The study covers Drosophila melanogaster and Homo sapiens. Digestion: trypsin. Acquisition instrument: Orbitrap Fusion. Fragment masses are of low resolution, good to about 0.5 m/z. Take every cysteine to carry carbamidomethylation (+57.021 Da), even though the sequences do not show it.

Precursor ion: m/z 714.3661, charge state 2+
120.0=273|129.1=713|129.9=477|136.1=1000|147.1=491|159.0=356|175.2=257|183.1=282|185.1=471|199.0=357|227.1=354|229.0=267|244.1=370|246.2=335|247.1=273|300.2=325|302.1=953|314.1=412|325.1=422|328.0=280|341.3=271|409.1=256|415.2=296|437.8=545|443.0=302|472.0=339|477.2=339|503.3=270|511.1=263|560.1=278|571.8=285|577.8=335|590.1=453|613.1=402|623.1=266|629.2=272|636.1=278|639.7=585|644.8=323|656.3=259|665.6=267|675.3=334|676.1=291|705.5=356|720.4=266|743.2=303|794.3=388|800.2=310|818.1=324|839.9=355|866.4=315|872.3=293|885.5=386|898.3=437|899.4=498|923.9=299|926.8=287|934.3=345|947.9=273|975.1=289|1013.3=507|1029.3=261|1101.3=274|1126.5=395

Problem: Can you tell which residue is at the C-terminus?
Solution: K (lysine).

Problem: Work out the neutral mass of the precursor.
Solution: 1426.718 Da, calculated as (m/z − 1.00728) × 2.

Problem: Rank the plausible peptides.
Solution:
* MGLLDVYNIFDK: 99%

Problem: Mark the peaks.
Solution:
* 147.1 = y_1 +K
* 409.1 = y_3 +FD
* 636.1 = y_5 +NI
* 898.3 = y_7 +VY
* 1013.3 = y_8 +D
* 1126.5 = y_9 +L
* 302.1 = b_3 +MGL
* 415.2 = b_4 +L
* 629.2 = b_6 +DV
* 129.1 = y_1-H2O
* 705.5 = precursor-H2O(2+)
* 120.0 = immonium F
* 136.1 = immonium Y

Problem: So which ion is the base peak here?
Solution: The peak at m/z 136.1 belongs to immonium Y, i.e. the immonium ion of tyrosine.

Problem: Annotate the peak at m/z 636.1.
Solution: For m/z 636.1, the assignment is y_5: the last 5 residues (NIFDK), charge 1+.

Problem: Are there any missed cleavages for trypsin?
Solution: None.